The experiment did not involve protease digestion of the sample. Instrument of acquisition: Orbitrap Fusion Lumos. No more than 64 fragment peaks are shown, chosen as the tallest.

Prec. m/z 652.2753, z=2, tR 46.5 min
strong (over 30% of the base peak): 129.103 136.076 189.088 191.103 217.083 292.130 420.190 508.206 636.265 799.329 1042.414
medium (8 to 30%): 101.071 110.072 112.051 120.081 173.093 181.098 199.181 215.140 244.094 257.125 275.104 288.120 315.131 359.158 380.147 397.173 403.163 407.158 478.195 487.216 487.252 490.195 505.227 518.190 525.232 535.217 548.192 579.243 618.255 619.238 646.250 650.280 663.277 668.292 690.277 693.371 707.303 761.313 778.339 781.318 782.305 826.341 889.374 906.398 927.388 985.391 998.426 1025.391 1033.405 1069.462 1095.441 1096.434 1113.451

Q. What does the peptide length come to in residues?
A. The peptide is 11 residues long.

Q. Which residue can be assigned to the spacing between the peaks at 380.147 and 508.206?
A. Taking the difference yields 128.059, in agreement with glutamine (Q), residue mass 128.059.

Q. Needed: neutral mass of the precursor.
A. By the relation M = (m/z − 1.00728) × 2, M is 1302.536 Da.

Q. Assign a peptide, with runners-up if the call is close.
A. SEYQQYQDATA (very strong, 99%)

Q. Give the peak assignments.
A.
- immonium Q, 101.071
- immonium Y, 136.076
- y2-H2O, 173.093
- a2, 189.088
- y2, 191.103
- b2, 217.083
- internal-QD, 244.094
- internal-QQ, 257.125
- internal-DAT, 288.120
- internal-YQ, 292.130
- internal-QDA, 315.131
- y4-H2O, 359.158
- b3, 380.147
- internal-YQD, 407.158
- internal-YQQ, 420.190
- internal-YQDA, 478.195
- y5-H2O, 487.216
- b4-H2O, 490.195
- y5, 505.227
- b4, 508.206
- internal-QYQD, 535.217
- b5-H2O, 618.255
- b5-NH3, 619.238
- b5, 636.265
- y6-H2O, 650.280
- y6, 668.292
- y7-H2O, 778.339
- b6-H2O, 781.318
- b6-NH3, 782.305
- b6, 799.329
- y8-H2O, 906.398
- b7, 927.388
- b8-NH3, 1025.391
- b8, 1042.414
- y9-H2O, 1069.462
- b9-H2O, 1095.441
- b9-NH3, 1096.434
- b9, 1113.451